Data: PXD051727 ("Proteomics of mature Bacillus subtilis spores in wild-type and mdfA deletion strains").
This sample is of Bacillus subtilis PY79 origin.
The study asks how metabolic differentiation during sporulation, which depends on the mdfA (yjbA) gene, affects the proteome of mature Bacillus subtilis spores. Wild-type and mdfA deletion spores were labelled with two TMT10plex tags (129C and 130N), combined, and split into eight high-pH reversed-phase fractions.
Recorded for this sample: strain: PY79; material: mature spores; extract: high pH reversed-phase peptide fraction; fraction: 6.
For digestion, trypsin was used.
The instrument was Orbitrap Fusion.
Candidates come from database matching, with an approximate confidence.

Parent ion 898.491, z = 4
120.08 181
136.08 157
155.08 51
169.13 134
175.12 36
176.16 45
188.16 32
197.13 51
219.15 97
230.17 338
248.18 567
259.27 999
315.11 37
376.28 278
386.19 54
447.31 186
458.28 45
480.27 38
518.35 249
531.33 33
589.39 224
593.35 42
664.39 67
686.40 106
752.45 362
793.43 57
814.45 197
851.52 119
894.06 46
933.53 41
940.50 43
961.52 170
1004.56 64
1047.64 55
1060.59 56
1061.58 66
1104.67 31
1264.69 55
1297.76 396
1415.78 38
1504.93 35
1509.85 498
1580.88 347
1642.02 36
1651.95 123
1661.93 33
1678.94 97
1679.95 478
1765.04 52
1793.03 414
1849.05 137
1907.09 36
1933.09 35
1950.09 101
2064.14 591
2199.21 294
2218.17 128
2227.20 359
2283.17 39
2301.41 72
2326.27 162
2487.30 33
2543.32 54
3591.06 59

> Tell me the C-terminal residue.
Lysine, written K.

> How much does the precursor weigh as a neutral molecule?
The neutral mass is 3589.935 Da, from (m/z − 1.00728) × 4.

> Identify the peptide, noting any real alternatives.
{"[+229.1629]-SYLAEFK[+229.1629]PDAVIGTGGYVC[+57.0215]GPVVYAAAK[+229.1629]": "99%"}

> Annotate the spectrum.
2064.14 (y19-18) | 1509.85 (b9) | 1679.95 (b11) | 1793.03 (b12) | 1297.76 (b7) | 752.45 (y5) | 1580.88 (b10) | 230.17 (whole tag) | 376.28 (y1) | 518.35 (y3) | 589.39 (y4) | 447.31 (y2) | 120.08 (Imm-F) | 136.08 (Imm-Y) | 169.13 (int(PV-28)) | 1651.95 (a11) | 851.52 (y6) | 664.39 (b4) | 1004.56 (b15^2) | 793.43 (b5) | 1264.69 (y10) | 1047.64 (y8) | 1765.04 (a12) | 155.08 (int(GP)) | 197.13 (int(PV)) | 940.50 (b6) | 593.35 (b3) | 933.53 (y23^3) | 480.27 (b2) | 315.11 (int(C[+57.0215]GP)) | 1933.09 (b14-18) | 1661.93 (b11-18) | 2487.30 (b19) | 1104.67 (y9)